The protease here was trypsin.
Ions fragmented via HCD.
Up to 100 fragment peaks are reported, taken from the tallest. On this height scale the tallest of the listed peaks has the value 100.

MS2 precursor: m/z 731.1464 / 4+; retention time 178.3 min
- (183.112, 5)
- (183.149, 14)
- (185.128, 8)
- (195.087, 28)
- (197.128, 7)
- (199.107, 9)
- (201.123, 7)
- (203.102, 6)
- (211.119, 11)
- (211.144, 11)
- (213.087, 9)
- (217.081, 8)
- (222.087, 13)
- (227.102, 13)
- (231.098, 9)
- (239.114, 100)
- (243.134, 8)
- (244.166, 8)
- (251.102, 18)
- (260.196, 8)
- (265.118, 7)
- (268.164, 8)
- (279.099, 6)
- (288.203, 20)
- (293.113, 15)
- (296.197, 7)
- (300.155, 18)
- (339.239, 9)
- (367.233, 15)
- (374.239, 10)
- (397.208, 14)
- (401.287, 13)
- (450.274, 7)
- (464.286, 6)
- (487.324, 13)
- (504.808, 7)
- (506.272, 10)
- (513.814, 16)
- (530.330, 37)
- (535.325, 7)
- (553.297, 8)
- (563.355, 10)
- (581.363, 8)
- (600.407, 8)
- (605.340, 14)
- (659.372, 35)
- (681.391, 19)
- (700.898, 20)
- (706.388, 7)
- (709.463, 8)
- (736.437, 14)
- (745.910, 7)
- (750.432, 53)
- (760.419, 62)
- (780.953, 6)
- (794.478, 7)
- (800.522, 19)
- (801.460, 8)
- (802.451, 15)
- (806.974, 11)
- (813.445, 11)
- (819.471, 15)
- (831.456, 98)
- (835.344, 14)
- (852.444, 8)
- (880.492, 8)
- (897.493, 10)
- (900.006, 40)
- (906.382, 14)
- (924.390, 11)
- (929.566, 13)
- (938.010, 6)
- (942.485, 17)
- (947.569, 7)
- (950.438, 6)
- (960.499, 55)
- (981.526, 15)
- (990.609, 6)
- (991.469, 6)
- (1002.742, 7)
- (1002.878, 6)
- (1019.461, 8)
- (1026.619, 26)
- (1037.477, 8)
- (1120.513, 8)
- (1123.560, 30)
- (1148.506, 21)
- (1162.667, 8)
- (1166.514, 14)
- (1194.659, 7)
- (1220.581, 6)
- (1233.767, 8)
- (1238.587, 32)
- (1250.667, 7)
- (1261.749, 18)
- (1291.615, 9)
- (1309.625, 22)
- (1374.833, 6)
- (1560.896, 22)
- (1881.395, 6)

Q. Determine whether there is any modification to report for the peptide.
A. Yes. On the peptide: deamidation on N13.

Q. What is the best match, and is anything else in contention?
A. THPGIVTIKPLAN(deam)GVIADYEATEELIR, high

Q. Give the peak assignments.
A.
183.112: int. VT-H2O
183.149: int. PL-CO
185.128: int. LA
201.123: int. VT
203.102: int. TE-CO
211.119: a2
211.144: int. PL
213.087: int. TE-H2O
231.098: int. TE
239.114: b2
243.134: int. EL
251.102: int. DY-CO
265.118: int. YE-CO
268.164: int. PGI
279.099: int. DY
288.203: y2
293.113: int. YE
300.155: int. LAN(deam)
339.239: int. IKP
367.233: int. PGIV
397.208: int. PLAN(deam)
401.287: y3
506.272: b5
530.330: y4
553.297: int. PLAN(deam)GV
581.363: int. PGIVTI
605.340: b6
659.372: y5
700.898: b14++
706.388: b7
750.432: b15++
760.419: y6
801.460: b8-H2O
806.974: b16++
813.445: y7-H2O
819.471: b8
831.456: y7
900.006: b18++
942.485: y8-H2O
947.569: b9
960.499: y8
1123.560: y9
1220.581: y10-H2O
1238.587: y10
1291.615: y11-H2O
1309.625: y11

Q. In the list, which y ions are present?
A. y2, y3, y4, y5, y6, y7, y8, y9, y10 and y11.

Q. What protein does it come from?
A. Cell shape-determining protein MreB (mreB-1, Q8KEY5), residues 60 to 86.

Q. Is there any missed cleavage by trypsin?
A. None present.